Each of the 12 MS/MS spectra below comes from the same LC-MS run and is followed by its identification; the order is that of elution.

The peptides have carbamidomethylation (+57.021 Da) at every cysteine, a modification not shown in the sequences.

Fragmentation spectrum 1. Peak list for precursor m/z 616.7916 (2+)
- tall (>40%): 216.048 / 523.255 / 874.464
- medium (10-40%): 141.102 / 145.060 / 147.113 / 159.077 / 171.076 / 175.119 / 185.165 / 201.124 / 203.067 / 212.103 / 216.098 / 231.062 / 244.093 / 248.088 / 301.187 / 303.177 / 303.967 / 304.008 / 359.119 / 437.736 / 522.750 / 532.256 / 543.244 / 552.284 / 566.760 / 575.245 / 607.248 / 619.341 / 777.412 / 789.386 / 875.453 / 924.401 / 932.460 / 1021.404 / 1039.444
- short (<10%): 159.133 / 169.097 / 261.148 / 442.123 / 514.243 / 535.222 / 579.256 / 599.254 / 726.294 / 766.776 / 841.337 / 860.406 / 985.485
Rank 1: DDQPSAASTVNK
Probability: 90%
Formula: C49H81N15O22
Fragment matches:
147.113: y1+ +K
619.341: y6+
777.412: y8+ +SA
874.464: y9+ +P
437.736: y9++
231.062: b2+ +DD
359.119: b3+ +Q
203.067: a2+

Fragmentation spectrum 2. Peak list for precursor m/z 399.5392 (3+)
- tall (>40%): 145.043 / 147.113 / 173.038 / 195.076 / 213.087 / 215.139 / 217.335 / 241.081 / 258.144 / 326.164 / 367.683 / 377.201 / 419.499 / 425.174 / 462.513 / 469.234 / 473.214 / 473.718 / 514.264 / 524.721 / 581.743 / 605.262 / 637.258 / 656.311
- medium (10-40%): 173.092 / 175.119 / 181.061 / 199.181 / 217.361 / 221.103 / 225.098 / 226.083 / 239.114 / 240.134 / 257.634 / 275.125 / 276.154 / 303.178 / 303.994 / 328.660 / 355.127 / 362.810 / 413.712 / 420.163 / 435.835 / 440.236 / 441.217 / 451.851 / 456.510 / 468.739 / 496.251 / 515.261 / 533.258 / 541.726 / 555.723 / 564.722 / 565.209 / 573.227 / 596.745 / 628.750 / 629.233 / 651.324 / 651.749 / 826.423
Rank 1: LEQGLSEHQR
Probability: 90%
Formula: C49H81N17O18
Fragment matches:
175.119: y1+ +R
303.178: y2+ +Q
440.236: y3+ +H
656.311: y5+ +SE
328.660: y5++
826.423: y7+ +GL
413.712: y7++
468.739: y8-H2O++
469.234: y8-NH3++
533.258: y9-H2O++
215.139: a2+

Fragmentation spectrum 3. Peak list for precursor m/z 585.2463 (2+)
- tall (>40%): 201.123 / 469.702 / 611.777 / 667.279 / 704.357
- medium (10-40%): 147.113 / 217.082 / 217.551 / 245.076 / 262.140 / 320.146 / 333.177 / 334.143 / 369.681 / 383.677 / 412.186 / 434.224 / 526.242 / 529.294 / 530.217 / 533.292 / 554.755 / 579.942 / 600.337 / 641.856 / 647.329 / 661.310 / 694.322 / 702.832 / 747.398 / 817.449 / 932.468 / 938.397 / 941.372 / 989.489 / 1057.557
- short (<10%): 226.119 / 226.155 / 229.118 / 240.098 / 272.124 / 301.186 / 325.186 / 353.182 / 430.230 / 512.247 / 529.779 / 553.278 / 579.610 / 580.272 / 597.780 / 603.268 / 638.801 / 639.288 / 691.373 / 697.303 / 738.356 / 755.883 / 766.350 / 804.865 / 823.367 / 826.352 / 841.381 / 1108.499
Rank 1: DLDEYEEEK
Probability: 90%
Formula: C49H72N10O23
Fragment matches:
147.113: y1+ +K
697.303: y5+
826.352: y6+ +E
941.372: y7+ +D
229.118: b2+ +DL
201.123: a2+
Likely co-fragmented peptide: DEERHVGDLGNVTADK (3+, m/z 585.61): b2+ 245.076, y2+ 262.140, y3+ 333.177, y4+ 434.224, b4+ 530.217, y5+ 533.292, b5+ 667.279, y7+ 704.357, b6+ 766.350, b7+ 823.367, y9+ 932.468, b8+ 938.397, y10+ 989.489, b10+ 1108.499

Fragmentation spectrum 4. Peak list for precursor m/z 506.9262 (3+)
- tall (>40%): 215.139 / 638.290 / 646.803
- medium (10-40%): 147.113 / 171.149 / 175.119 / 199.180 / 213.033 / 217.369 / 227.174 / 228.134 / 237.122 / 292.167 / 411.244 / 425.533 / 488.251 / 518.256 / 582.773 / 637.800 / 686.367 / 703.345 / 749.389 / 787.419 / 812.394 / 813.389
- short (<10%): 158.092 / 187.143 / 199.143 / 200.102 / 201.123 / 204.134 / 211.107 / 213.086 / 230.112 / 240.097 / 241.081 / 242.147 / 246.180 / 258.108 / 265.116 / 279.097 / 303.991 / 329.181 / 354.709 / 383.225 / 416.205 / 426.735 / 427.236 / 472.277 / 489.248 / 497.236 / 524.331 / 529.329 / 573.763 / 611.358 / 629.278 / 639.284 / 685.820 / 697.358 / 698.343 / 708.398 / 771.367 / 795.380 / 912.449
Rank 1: LLQEGFQEENRR
Probability: 99%
Formula: C64H103N21O22
Fragment matches:
175.119: y1+ +R
703.345: y5+
416.205: y6++ +Q
518.256: y8++ +GF
582.773: y9++ +E
646.803: y10++ +Q
227.174: b2+ +LL
158.092: y1-NH3+
813.389: y6-H2O+
573.763: y9-H2O++
637.800: y10-H2O++
638.290: y10-NH3++
199.180: a2+
230.112: int(QE-CO)
240.097: int(QE-H2O)
242.147: int(LQ)
258.108: int(QE)

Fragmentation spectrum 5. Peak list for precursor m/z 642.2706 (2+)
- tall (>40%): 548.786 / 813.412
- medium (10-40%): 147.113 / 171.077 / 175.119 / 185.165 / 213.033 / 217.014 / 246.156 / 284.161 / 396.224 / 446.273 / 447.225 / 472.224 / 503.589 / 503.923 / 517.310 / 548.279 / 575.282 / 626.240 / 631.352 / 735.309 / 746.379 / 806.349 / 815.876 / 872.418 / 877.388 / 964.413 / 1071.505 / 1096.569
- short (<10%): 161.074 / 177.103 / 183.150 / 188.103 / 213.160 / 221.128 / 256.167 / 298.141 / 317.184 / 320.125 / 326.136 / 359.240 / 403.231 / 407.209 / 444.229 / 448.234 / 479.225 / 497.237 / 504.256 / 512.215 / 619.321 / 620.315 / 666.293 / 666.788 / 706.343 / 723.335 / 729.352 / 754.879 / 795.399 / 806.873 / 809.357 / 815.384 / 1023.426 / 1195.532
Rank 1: DGFSAACGDVER
Probability: 90%
Formula: C51H78N16O21S
Fragment matches:
175.119: y1+ +R
403.231: y3+ +VE
575.282: y5+ +GD
735.309: y6+ +C
806.349: y7+ +A
877.388: y8+ +A
964.413: y9+ +S
320.125: b3+ +DGF

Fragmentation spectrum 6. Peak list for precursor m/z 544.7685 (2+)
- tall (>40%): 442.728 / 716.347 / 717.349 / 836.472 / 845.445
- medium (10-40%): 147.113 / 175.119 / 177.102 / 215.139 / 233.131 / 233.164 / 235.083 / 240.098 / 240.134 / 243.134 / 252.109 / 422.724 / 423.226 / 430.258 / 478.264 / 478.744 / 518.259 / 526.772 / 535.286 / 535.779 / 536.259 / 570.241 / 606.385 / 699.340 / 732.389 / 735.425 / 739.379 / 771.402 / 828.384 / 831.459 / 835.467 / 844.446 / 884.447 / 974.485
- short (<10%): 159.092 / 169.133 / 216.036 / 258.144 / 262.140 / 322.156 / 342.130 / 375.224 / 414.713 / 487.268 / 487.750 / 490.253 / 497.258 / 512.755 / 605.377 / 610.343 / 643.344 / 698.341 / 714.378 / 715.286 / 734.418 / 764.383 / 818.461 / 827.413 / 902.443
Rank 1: WYELGHQR
Probability: 99%
Formula: C50H69N15O13
Fragment matches:
175.119: y1+ +R
497.258: y4+ +GHQ
610.343: y5+ +L
739.379: y6+ +E
902.443: y7+ +Y
884.447: y7-H2O+
442.728: y7-H2O++
322.156: a2+
536.259: precursor-NH3++
159.092: imm. W

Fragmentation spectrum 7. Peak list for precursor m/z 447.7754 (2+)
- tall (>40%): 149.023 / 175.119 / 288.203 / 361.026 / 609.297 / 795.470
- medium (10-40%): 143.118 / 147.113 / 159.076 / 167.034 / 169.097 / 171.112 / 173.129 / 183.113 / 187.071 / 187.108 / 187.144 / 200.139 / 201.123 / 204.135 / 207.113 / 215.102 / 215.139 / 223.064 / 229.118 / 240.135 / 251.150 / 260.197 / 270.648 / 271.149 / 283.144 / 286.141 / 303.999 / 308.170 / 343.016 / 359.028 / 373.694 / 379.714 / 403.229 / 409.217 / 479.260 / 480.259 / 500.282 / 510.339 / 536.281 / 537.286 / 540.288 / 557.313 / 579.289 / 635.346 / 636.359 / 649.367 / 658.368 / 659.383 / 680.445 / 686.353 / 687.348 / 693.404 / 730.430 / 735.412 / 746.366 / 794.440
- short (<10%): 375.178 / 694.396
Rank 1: VDAVHLLK
Probability: 90%
Formula: C41H71N11O11
Fragment matches:
147.113: y1+ +K
260.197: y2+ +L
510.339: y4+ +HL
680.445: y6+ +AV
795.470: y7+ +D
215.102: b2+ +VD
286.141: b3+ +A
635.346: b6+ +VHL
730.430: b7-H2O+
187.108: a2+

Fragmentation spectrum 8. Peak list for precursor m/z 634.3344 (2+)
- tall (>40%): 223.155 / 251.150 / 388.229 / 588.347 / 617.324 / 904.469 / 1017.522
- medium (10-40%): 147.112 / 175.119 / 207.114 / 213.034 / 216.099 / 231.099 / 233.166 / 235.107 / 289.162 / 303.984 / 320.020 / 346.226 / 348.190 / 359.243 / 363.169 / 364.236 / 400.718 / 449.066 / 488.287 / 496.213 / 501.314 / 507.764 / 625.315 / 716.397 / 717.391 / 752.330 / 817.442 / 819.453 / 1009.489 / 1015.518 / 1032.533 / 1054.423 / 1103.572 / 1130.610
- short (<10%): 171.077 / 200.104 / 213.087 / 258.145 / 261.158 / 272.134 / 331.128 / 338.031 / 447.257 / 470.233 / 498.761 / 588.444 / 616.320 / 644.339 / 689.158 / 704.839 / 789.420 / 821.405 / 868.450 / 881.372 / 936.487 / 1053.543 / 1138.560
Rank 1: HLIGGLDDVSNK
Probability: 99%
Formula: C54H90N16O19
Fragment matches:
147.112: y1+ +K
261.158: y2+ +N
348.190: y3+ +S
447.257: y4+ +V
1017.522: y10+
1130.610: y11+ +L
251.150: b2+ +HL
364.236: b3+ +I
821.405: b8+
346.226: b3-H2O+
223.155: a2+

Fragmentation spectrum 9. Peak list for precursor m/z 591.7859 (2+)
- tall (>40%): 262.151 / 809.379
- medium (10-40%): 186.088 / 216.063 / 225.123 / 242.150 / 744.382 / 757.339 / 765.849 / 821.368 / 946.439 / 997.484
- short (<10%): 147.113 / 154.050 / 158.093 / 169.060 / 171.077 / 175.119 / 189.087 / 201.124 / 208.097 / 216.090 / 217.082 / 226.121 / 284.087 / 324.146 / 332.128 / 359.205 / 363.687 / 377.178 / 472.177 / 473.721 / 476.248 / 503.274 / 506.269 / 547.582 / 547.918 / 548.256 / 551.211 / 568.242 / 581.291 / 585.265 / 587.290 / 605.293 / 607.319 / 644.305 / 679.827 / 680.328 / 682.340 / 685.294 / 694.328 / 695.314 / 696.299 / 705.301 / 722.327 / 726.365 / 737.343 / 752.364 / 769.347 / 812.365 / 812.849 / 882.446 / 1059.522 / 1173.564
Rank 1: GQDSLTAEFSK
Probability: 90%
Formula: C50H79N13O20
Fragment matches:
147.113: y1+ +K
581.291: y5+
682.340: y6+ +T
882.446: y8+ +SL
997.484: y9+ +D
186.088: b2+ +GQ
169.060: b2-NH3+
284.087: b3-NH3+
158.093: a2+
Likely co-fragmented peptide: LQGDANNLHGFEVDSR (3+, m/z 591.28): y1+ 175.119, b2+ 242.150, y2+ 262.151, y3+ 377.178, y4+ 476.248, y5+ 605.293, y7+ 809.379, y8+ 946.439, y9+ 1059.522, y10+ 1173.564

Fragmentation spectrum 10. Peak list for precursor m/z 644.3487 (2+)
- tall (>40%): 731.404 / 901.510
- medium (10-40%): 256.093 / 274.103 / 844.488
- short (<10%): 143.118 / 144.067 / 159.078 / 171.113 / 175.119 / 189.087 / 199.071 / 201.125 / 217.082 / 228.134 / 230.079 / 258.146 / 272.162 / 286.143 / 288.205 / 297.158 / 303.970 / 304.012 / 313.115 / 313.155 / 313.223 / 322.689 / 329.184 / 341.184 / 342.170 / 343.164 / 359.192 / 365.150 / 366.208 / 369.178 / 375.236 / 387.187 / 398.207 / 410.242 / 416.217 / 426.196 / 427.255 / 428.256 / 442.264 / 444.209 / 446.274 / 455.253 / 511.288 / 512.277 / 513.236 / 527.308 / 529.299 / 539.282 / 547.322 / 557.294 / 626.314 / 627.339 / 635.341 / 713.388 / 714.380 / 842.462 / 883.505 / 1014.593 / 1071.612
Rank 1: DTGLGLSPTASLR
Probability: 99%
Formula: C54H94N16O20
Fragment matches:
175.119: y1+ +R
288.205: y2+ +L
375.236: y3+ +S
446.274: y4+ +A
547.322: y5+ +T
322.689: y6++ +P
731.404: y7+ +S
366.208: y7++
844.488: y8+ +L
901.510: y9+ +G
1014.593: y10+ +L
1071.612: y11+ +G
217.082: b2+ +DT
274.103: b3+ +G
387.187: b4+ +L
444.209: b5+ +G
557.294: b6+ +L
713.388: y7-H2O+
714.380: y7-NH3+
883.505: y9-H2O+
527.308: y11-H2O++
199.071: b2-H2O+
256.093: b3-H2O+
369.178: b4-H2O+
426.196: b5-H2O+
539.282: b6-H2O+
626.314: b7-H2O+
189.087: a2+
359.192: a4+
416.217: a5+
529.299: a6+
635.341: precursor-H2O++
143.118: int(GL-CO)
171.113: int(GL)
201.125: int(LS)
228.134: int(GLG)
258.146: int(GLS)
272.162: int(TGL)
329.184: int(TGLG)

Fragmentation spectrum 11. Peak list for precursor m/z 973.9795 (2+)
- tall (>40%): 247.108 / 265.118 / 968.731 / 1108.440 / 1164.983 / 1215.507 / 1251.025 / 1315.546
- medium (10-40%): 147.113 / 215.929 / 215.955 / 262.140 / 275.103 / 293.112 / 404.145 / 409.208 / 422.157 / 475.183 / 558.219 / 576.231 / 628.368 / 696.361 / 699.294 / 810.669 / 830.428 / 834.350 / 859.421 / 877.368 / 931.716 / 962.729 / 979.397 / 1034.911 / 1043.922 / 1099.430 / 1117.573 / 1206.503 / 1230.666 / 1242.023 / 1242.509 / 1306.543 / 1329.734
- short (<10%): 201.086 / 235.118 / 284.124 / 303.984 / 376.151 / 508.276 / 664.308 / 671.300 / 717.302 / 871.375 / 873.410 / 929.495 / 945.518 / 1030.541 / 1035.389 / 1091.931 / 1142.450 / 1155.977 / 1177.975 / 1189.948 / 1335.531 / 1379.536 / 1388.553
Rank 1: EEGSSQVLSTVSDGPLVDK
Probability: 90%
Formula: C81H135N21O34
Fragment matches:
147.113: y1+ +K
262.140: y2+ +D
628.368: y6+
830.428: y8+ +SD
929.495: y9+ +V
1030.541: y10+ +T
1117.573: y11+ +S
1230.666: y12+ +L
1329.734: y13+ +V
717.302: b7+
699.294: b7-H2O+

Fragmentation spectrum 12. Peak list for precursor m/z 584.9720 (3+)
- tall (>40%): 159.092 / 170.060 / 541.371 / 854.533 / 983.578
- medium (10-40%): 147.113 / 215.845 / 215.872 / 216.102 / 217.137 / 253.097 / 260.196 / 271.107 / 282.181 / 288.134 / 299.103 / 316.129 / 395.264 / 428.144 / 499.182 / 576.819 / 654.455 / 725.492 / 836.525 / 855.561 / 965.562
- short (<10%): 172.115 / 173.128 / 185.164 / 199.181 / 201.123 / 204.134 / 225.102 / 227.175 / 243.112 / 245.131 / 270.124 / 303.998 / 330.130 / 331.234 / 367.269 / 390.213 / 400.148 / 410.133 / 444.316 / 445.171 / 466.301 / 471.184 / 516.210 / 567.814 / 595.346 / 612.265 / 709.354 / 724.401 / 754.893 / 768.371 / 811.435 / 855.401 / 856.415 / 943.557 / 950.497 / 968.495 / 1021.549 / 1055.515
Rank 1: MLTAEEKAAVTAFWGK
Probability: 90%
Formula: C80H125N19O23S
Fragment matches:
147.113: y1+ +K
204.134: y2+ +G
390.213: y3+ +W
709.354: y6+ +TAF
950.497: y9+ +AAV
754.893: y14++
811.435: y15++ +L
245.131: b2+ +ML
856.415: b8-H2O+
217.137: a2+
159.092: imm. W
Likely co-fragmented peptide: WEEAIPLALK (2+, m/z 585.33): y2+ 260.196, b2+ 316.129, y3+ 331.234, y4+ 444.316, b3+ 445.171, b4+ 516.210, y5+ 541.371, y6+ 654.455, y7+ 725.492, y8+ 854.533, y9+ 983.578

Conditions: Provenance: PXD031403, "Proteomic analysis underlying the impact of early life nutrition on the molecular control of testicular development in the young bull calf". The specimen is from Bos taurus. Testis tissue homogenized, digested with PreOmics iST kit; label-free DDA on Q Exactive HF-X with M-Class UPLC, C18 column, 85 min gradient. Sample details: material: testes parenchyma. Digestion: trypsin. Fragmentation type: HCD.